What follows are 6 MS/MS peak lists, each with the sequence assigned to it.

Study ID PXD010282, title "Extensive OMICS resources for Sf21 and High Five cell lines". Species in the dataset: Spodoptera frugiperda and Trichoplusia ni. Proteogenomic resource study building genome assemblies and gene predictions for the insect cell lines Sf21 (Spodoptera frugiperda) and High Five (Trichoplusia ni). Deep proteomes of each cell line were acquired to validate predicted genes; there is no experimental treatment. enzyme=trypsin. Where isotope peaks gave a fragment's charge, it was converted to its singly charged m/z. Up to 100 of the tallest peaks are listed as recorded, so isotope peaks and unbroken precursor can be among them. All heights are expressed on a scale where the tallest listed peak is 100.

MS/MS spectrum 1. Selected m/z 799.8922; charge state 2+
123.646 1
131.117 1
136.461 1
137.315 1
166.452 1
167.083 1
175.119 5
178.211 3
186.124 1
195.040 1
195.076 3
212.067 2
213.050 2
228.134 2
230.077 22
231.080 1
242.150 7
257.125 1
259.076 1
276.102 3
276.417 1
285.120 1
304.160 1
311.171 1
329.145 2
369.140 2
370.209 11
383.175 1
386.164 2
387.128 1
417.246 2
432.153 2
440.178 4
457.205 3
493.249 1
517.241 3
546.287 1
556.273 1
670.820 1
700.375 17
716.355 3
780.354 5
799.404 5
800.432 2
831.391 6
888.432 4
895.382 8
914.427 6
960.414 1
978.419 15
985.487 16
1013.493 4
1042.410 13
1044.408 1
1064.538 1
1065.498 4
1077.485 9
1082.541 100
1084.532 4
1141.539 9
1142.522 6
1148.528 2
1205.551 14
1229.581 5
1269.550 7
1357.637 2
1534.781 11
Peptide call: IQQM[Oxidation]PPGMPSAAQAR
Conf.: firm, 99%
Close rivals: none
Modifications: oxidation on M4 | Bond coverage: 7 of 14 | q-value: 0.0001
Assigned peaks: 175.119 -> y1 | 700.375 -> y7 | 888.432 -> y9 | 985.487 -> y10 | 493.249 -> y10(2+) | 1082.541 -> y11 | 1229.581 -> y12 | 1357.637 -> y13 | 242.150 -> b2 | 370.209 -> b3 | 517.241 -> b4 | 1064.538 -> y11-18 | 257.125 -> int QQ | 276.102 -> int QM[Oxidation] | 383.175 -> int PPGM

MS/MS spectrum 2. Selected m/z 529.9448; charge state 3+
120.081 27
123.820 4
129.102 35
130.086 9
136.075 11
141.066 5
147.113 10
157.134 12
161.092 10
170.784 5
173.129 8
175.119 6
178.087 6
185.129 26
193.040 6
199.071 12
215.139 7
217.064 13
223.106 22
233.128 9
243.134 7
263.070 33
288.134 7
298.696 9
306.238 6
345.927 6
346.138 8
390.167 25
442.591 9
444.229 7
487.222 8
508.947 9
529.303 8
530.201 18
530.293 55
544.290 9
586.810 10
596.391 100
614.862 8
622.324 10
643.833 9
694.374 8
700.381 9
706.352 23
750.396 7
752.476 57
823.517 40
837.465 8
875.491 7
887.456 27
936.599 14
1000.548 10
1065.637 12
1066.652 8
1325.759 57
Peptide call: M[Oxidation]DPYEIAGVPRPVK
Conf.: firm, 99%
Close rivals: none
Modifications: oxidation on M1 | Bond coverage: 8 of 13 | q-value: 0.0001
Assigned peaks: 147.113 -> y1 | 596.391 -> y5 | 298.696 -> y5(2+) | 752.476 -> y7 | 823.517 -> y8 | 936.599 -> y9 | 1065.637 -> y10 | 614.862 -> y11(2+) | 1325.759 -> y12 | 442.591 -> y12(3+) | 263.070 -> b2 | 129.102 -> y1-18 | 130.086 -> y1-17 | 199.071 -> b2-64 | 157.134 -> int IA-28 | 185.129 -> int IA | 215.139 -> int EI-28 | 243.134 -> int EI | 390.167 -> int PYE | 136.075 -> imm Y

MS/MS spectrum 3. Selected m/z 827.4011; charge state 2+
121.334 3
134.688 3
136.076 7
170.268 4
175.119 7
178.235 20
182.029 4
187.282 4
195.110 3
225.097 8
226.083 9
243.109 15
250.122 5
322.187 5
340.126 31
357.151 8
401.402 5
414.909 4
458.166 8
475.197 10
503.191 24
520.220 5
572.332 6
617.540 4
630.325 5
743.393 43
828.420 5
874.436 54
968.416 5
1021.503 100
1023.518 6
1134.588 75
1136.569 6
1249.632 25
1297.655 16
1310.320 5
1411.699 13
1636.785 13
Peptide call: QNNYLFMGNHIFR
Conf.: firm, 99%
Close rivals: none
Modifications: none | Bond coverage: 9 of 12 | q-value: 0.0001
Assigned peaks: 175.119 -> y1 | 322.187 -> y2 | 572.332 -> y4 | 743.393 -> y6 | 874.436 -> y7 | 1021.503 -> y8 | 1134.588 -> y9 | 1297.655 -> y10 | 1411.699 -> y11 | 243.109 -> b2 | 357.151 -> b3 | 520.220 -> b4 | 225.097 -> b2-18 | 226.083 -> b2-17 | 340.126 -> b3-17 | 503.191 -> b4-17 | 136.076 -> imm Y

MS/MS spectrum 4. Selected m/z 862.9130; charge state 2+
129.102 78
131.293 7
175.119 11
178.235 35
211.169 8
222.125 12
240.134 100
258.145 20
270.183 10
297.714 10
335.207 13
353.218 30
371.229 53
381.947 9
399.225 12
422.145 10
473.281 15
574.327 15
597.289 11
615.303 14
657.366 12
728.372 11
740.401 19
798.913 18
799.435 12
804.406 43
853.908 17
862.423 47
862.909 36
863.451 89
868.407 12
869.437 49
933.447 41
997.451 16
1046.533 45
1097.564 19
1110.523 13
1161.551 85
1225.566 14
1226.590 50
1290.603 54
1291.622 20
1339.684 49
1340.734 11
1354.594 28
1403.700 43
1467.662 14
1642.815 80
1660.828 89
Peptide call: EKLEDLEM[Oxidation]M[Oxidation]TALNR
Conf.: firm, 99%
Close rivals: none
Modifications: oxidation on M8 and oxidation on M9 | Bond coverage: 9 of 13 | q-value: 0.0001
Assigned peaks: 175.119 -> y1 | 473.281 -> y4 | 574.327 -> y5 | 868.407 -> y7 | 997.451 -> y8 | 1110.523 -> y9 | 1225.566 -> y10 | 1354.594 -> y11 | 1467.662 -> y12 | 258.145 -> b2 | 371.229 -> b3 | 615.303 -> b5 | 728.372 -> b6 | 657.366 -> y6-64 | 804.406 -> y7-64 | 933.447 -> y8-64 | 1046.533 -> y9-64 | 1161.551 -> y10-64 | 1290.603 -> y11-64 | 240.134 -> b2-18 | 353.218 -> b3-18 | 597.289 -> b5-18 | 853.908 -> prec-18(2+) | 862.909 -> prec(2+)

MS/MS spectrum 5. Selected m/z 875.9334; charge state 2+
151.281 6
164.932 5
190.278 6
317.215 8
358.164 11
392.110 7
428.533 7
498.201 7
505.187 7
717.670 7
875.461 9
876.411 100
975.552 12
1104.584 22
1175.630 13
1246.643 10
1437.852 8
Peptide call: LDEM[Oxidation]AAEMADSIVVLK
Conf.: good, 90%
Close rivals: none
Modifications: oxidation on M4 | Bond coverage: 5 of 15 | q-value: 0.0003
Assigned peaks: 975.552 -> y9 | 1104.584 -> y10 | 1175.630 -> y11 | 1246.643 -> y12 | 358.164 -> b3 | 505.187 -> b4 | 392.110 -> int DEM[Oxidation]

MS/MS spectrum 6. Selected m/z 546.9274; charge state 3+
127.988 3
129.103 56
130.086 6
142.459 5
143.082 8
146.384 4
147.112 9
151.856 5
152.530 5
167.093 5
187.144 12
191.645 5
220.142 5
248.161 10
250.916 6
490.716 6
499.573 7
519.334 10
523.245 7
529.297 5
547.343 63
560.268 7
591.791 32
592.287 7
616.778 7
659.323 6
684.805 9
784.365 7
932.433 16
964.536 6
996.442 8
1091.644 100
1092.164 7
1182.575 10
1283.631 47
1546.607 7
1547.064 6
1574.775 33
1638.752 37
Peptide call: AAKDEKPDDFDIM[Oxidation]K
Conf.: good, 90%
Close rivals: none
Modifications: oxidation on M13 | Bond coverage: 6 of 13 | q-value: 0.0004
Assigned peaks: 147.112 -> y1 | 784.365 -> y6 | 996.442 -> y8 | 684.805 -> y11(2+) | 499.573 -> y12(3+) | 143.082 -> b2 | 616.778 -> b11(2+) | 129.103 -> y1-18 | 130.086 -> y1-17 | 932.433 -> y8-64